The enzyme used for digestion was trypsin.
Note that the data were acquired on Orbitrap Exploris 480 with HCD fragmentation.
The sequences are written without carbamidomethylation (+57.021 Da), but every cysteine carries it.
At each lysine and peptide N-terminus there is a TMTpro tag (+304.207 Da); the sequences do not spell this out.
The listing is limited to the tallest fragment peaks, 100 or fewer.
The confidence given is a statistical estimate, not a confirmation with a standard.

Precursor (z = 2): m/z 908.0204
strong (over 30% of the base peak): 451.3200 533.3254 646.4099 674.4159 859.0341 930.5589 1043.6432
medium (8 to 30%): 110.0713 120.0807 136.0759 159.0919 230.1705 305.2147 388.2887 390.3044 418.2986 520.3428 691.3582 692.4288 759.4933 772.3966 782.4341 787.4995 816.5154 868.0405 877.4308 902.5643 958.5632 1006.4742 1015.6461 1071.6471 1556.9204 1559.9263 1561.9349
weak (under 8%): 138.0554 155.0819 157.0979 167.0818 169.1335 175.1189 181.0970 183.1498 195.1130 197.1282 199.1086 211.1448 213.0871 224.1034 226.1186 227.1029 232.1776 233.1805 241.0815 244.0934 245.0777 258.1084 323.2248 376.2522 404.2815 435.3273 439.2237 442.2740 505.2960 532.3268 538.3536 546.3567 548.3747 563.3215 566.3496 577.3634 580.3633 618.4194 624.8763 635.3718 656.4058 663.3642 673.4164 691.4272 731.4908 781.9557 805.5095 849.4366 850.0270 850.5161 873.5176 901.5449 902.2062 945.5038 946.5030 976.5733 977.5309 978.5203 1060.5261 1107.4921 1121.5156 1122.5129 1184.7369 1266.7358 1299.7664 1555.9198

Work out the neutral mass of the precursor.
The expression (m/z − 1.00728) × 2 evaluates to 1814.026 Da.

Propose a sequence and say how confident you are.
LDLLGNLPGS[Phospho]K 99%

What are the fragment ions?
155.0819: int PG | 183.1498: int LP-CO | 211.1448: int LP | 305.2147: tag ion | 390.3044: a1+ | 418.2986: b1+ | 451.3200: y1+ | 520.3428: y2-H3PO4+ | 533.3254: b2+ | 577.3634: y3-H3PO4+ | 618.4194: a3+ | 646.4099: b3+ | 674.4159: y4-H3PO4+ | 759.4933: b4+ | 772.3966: y4+ | 787.4995: y5-H3PO4+ | 816.5154: b5+ | 859.0341: precursor-H3PO4++ | 901.5449: y6-H3PO4+ | 902.5643: a6+ | 930.5589: b6+ | 958.5632: y7-H3PO4+ | 1015.6461: a7+ | 1043.6432: b7+ | 1071.6471: y8-H3PO4+ | 1184.7369: y9-H3PO4+ | 1266.7358: b10-H3PO4+ | 1299.7664: y10-H3PO4+

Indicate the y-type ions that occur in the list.
y1 and y4.

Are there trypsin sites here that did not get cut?
None were missed.